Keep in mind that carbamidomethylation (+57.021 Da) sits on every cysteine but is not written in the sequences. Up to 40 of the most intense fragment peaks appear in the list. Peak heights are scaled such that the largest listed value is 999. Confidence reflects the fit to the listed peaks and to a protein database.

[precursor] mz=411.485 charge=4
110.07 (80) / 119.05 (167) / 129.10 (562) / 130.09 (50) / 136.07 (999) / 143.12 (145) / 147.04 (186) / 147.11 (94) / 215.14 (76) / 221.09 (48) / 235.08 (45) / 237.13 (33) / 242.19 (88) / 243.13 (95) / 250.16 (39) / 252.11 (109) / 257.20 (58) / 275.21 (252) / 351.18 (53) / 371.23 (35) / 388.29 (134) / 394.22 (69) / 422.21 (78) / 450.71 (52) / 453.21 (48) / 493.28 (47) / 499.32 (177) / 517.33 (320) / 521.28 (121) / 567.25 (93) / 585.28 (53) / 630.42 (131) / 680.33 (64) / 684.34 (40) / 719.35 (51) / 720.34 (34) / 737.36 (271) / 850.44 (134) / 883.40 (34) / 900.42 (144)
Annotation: y1 +K at 147.11; y2 +K at 275.21; y3 +I at 388.29; y4 +E at 517.33; y5 +I at 630.42; b2 +YG at 221.09; b5 +INH at 585.28; b6 +V at 684.34; b8 +TD at 900.42; b8(2+) at 450.71; y1-18 at 129.10; y1-17 at 130.09; y2-18 at 257.20; y4-18 at 499.32; y4-18(2+) at 250.16; b8-17 at 883.40; internal IE-28 at 215.14; internal HV at 237.13; internal IK at 242.19; internal IE at 243.13; internal NH at 252.11; internal NHV at 351.18; internal EIK at 371.23; internal GINH at 422.21; internal HVTD at 453.21; imm. H at 110.07; imm. Y at 136.07
Proposed sequence: YGINHVTDLIEIKK 0.99
PTMs: none | Bonds covered: 9 of 13 | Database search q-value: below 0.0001 | Source protein: 60S ribosomal protein L7a (RPL7A, A0A125YW75) | Observed mass: 1641.911 Da | Order not fixed by the main ion series: Y1-G2, I3-H5, T7-D8

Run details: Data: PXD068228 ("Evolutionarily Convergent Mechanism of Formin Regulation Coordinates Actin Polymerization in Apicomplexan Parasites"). Organism(s): Toxoplasma gondii ME49. Conditions of this sample: strain: ME49; extract: in-gel tryptic digest. Digestion: trypsin. MS used: Orbitrap Eclipse.